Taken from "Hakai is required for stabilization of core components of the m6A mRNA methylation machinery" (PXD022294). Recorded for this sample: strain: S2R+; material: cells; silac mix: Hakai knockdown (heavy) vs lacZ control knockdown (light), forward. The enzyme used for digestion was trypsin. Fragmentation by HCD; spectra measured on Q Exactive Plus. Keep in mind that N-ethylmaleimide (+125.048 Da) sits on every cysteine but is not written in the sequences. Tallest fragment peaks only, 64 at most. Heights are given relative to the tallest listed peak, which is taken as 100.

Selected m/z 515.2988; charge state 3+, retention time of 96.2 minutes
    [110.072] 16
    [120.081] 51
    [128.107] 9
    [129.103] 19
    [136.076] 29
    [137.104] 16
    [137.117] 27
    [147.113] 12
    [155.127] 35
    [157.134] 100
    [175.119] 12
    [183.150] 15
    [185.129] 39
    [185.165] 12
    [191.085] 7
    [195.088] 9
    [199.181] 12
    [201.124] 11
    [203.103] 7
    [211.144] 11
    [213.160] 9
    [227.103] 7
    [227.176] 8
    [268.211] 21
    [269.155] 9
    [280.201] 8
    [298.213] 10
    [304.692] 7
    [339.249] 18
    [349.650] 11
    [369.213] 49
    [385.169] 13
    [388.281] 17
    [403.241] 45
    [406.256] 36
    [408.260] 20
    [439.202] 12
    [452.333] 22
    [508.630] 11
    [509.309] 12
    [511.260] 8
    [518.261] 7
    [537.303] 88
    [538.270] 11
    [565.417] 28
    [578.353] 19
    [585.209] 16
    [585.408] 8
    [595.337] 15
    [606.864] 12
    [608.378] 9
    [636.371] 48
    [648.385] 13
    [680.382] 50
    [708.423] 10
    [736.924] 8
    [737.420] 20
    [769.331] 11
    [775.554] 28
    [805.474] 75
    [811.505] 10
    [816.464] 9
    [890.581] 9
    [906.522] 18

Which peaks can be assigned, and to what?
y1 = 155.127, y2 = 268.211, y3 = 339.249, y4 = 452.333, y5 = 565.417, y7 = 775.554, y7(2+) = 388.281, y8 = 890.581, y10(2+) = 578.353, y11(2+) = 606.864, y12(2+) = 680.382, y13(2+) = 736.924, b2 = 185.129, b7 = 769.331, b7(2+) = 385.169, y1-H2O = 137.117, y12-CH4SO(2+) = 648.385, b10-NH3(2+) = 538.270, a2 = 157.134, LLA internal = 298.213, imm(H) = 110.072

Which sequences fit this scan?
ALM(ox)GHQDPLLLALK(+8)
Reliability: almost certain, 99%